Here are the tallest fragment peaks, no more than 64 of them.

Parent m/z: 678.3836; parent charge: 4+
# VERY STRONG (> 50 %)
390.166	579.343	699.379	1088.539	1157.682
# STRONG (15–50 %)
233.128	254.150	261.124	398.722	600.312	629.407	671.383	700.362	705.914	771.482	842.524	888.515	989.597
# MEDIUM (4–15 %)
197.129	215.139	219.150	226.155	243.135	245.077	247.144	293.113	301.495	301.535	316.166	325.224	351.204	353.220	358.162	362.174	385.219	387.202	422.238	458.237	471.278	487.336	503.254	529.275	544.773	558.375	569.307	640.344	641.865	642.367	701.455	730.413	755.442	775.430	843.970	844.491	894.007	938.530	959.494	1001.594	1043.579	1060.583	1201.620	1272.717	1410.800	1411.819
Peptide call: RLDSAGVPYEIVPGVPAFAAAAAALKR
Confidence in the match: secure, 99%
Formula: C124H200N34O34
Calculated mass: 2709.4966 Da
Bonds covered: 15 of 26
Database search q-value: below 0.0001
Precursor neutral mass: 2709.505 Da
Peak annotations:
197.129	int. VP
215.139	int. EI-CO
233.128	int. PY-CO
243.135	int. EI
254.150	int. GVP
261.124	int. PY
293.113	int. YE
316.166	int. PAF
351.204	int. PGVP
353.220	int. VPGV
385.219	b3
387.202	int. PAFA
390.166	int. PYE
398.722	b8²⁺
422.238	int. PGVPA
458.237	int. PAFAA
487.336	y4
503.254	int. PYEI
529.275	int. PAFAAA
544.773	b10²⁺
558.375	y5
569.307	int. PGVPAF
579.343	y12²⁺
600.312	b6
629.407	y6
671.383	y20³⁺
699.379	b7
705.914	y15²⁺
755.442	y16²⁺
771.482	y8
842.524	y9
959.494	b9
989.597	y10
1088.539	b10
1157.682	y12
1201.620	b11

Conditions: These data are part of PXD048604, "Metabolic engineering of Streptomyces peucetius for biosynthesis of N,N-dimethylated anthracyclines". Sample species: Streptomyces peucetius subsp. caesius. Peptides were produced with trypsin as the protease. Run on Q Exactive HF, fragmented with HCD.